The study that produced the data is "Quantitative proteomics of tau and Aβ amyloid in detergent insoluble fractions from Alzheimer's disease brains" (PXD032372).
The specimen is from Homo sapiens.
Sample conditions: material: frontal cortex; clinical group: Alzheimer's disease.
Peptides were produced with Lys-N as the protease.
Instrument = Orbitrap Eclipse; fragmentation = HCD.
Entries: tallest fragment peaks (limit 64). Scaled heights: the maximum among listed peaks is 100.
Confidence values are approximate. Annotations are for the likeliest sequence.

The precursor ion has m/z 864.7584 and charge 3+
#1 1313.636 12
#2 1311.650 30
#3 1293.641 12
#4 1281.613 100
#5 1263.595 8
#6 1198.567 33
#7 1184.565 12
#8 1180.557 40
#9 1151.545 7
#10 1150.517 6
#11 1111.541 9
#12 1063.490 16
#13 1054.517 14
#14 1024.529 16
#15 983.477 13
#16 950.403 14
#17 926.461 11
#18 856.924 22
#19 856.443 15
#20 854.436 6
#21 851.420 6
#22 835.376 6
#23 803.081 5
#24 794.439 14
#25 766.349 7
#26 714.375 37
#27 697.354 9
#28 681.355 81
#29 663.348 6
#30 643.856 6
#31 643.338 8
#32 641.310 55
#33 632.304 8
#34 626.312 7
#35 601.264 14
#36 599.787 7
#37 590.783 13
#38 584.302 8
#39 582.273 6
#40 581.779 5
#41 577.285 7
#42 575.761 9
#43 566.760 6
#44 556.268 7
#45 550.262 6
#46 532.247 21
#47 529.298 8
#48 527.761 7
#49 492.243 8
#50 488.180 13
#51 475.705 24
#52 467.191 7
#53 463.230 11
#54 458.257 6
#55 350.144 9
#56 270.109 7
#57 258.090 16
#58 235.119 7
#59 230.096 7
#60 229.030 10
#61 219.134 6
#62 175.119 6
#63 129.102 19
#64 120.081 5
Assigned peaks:
* 1281.61 = y11
* 681.36 = y6
* 641.31 = y11^2
* 1180.56 = b13-H2O
* 714.38 = b7
* 1198.57 = b13
* 1311.65 = b14
* 1024.53 = y9
* 258.09 = internal-PC(+57.02)
* 601.26 = internal-PC(+57.02)TEL
* 794.44 = y7
* 1054.52 = b11
* 983.48 = b10
* 488.18 = internal-PC(+57.02)TE
* 590.78 = b13-H2O^2
* 1184.57 = y10
* 1293.64 = b14-H2O
* 926.46 = b9
* 463.23 = internal-LPHD
* 350.14 = internal-PHD
* 1111.54 = b12
* 697.35 = b7-NH3
* 492.24 = b10^2
* 529.30 = b5
* 584.30 = y5
* 1263.60 = y11-H2O
* 632.30 = y11-H2O^2
* 643.34 = b6
* 235.12 = internal-PH
* 626.31 = b6-NH3
* 527.76 = b11^2
* 230.10 = internal-PC(+57.02)-CO
* 556.27 = b12^2
* 270.11 = internal-PDG
* 599.79 = b13^2
* 219.13 = y2
* 550.26 = internal-PHDLS
* 663.35 = y6-H2O
* 458.26 = b4
Leading candidate: KSEIANAPDGAGSLPC(+57.02)TELPHDLSL
Reliability: 99%
Could also be: n/a
PTMs: carbamidomethylation on C16 | Molecular formula: C110H178N30O40S | Monoisotopic mass: 2591.2537 Da | Mass error: -0.1 ppm | Explained intensity: 73% | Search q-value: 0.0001 | Neutral mass: 2591.253 Da